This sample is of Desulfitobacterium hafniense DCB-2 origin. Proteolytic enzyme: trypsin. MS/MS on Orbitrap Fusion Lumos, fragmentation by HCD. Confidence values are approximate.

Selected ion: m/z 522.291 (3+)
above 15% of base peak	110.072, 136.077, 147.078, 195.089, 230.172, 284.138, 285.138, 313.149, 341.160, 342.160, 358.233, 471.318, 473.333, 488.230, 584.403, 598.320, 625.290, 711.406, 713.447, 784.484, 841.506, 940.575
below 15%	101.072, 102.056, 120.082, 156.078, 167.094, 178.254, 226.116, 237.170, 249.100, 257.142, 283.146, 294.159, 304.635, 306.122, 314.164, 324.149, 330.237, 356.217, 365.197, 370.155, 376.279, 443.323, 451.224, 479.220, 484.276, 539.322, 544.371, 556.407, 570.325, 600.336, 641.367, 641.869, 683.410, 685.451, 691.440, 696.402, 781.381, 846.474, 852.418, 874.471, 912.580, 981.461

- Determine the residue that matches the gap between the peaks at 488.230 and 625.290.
  The spacing of 137.060 matches histidine (H), whose residue mass is 137.059.

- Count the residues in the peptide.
  Peptide length = 12 residues.

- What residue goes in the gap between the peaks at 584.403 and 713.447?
  gap=129.044; residue=glutamate (E); residue mass=129.043

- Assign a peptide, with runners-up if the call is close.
  (+229.16)-QLLEAGVHFGHQ (near certain, 99%)

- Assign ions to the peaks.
  y1 = 147.08; y2 = 284.14; y3 = 341.16; y4 = 488.23; y5 = 625.29; y5++ = 313.15; y7 = 781.38; y8 = 852.42; y9 = 981.46; b1 = 358.23; b2 = 471.32; b3 = 584.40; b4 = 713.45; b5 = 784.48; b6 = 841.51; b7 = 940.58; b8++ = 539.32; b10++ = 641.37; y5-NH3++ = 304.64; a1 = 330.24; a2 = 443.32; a3 = 556.41; a4 = 685.45; a7 = 912.58; internal GH-CO = 167.09; internal GH = 195.09; internal HF-CO = 257.14; internal HF = 285.14; internal GVH = 294.16; internal HFG = 342.16; internal AGVH = 365.20; internal HFGH = 479.22; immonium Q = 101.07; immonium E = 102.06; immonium H = 110.07; immonium F = 120.08; cleaved tag = 230.17